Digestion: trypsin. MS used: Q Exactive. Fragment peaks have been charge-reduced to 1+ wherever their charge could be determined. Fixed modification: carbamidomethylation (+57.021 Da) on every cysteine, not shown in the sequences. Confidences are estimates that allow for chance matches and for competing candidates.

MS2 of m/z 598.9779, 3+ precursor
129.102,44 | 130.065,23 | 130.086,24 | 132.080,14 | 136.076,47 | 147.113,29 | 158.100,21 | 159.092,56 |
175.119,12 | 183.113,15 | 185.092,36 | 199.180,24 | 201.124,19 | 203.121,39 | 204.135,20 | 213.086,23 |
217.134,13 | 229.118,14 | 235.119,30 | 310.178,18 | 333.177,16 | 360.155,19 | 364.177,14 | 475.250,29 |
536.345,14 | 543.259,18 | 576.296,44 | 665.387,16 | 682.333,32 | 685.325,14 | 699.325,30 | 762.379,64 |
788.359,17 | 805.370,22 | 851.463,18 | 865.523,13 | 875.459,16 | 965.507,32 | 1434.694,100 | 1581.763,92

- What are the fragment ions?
    159.092 imm. W
  136.076 imm. Y
  129.102 y1-H2O+
  965.507 y7+
  699.325 b6-H2O+
  235.119 b2+
  147.113 y1+
  130.086 y1-NH3+
  310.178 y2+
  851.463 y6+
  543.259 int(INWE)
  665.387 y5+
  364.177 b3-H2O+
  536.345 y4+

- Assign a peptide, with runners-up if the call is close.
  HPFFSTINWELLYK 99%

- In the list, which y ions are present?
  y1, y2, y4, y5, y6 and y7.

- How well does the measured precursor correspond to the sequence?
  m/z (calc) = 598.9786; error = -1.2 ppm.